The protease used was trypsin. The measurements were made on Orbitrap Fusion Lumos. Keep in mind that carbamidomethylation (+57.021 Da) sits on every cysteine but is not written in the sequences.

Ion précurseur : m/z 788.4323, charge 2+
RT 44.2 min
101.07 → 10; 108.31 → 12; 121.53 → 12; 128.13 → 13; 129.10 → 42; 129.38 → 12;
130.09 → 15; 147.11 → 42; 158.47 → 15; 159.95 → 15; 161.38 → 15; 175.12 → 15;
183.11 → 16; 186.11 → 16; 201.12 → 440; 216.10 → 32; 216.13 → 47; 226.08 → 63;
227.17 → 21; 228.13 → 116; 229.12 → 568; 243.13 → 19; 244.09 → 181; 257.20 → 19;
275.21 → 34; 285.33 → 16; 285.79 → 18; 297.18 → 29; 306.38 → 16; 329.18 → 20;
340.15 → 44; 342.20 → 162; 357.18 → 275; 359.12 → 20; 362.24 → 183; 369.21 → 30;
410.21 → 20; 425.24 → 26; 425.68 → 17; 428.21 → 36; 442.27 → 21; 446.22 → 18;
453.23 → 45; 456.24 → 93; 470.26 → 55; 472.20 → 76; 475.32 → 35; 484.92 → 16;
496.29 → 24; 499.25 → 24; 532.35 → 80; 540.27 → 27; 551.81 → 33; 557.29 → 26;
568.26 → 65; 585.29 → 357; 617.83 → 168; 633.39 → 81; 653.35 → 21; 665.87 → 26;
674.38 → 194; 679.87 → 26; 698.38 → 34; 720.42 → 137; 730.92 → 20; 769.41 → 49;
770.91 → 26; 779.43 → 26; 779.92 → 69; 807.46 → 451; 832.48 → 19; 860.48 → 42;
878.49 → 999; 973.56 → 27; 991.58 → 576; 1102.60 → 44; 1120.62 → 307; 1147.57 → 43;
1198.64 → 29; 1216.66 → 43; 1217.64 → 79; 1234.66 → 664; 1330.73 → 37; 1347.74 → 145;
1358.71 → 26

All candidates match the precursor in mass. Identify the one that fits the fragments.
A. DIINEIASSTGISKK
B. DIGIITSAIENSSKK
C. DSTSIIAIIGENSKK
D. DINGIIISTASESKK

Pick A, DIINEIASSTGISKK. b and y ions that find a matching peak: 23 for A, 7 for B, 4 for C and 7 for D.

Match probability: 0.99
Fragment annotation: y9 (878.49); y12 (1234.66); y10 (991.58); b2 (229.12); y8 (807.46); a2 (201.12); b5 (585.29); y11 (1120.62); internal-INE (357.18); y13 2+ (674.38); y3 (362.24); internal-NE (244.09); y12 2+ (617.83); b3 (342.20); y13 (1347.74); y7 (720.42); internal-IN (228.13); b4 (456.24); y6 (633.39); y5 (532.35); y12-NH3 (1217.64); prec-NH3 2+ (779.92); b5-NH3 (568.26); internal-NE-H2O (226.08); internal-IINE (470.26); b7 (769.41); internal-SK (216.13); y11-H2O (1102.60); y12-H2O (1216.66); y9-H2O (860.48); y1-H2O (129.10); y1 (147.11); y13-NH3 (1330.73); internal-NEIA (428.21); y4 (475.32); b6 (698.38); y2 (275.21); y11-H2O 2+ (551.81); internal-NE-CO (216.10); y10-H2O (973.56); a5 (557.29); prec-H2O 2+ (779.43); y13-NH3 2+ (665.87); y10 2+ (496.29); internal-II (227.17); y14 2+ (730.92); internal-EI (243.13); y2-H2O (257.20); y1-NH3 (130.09)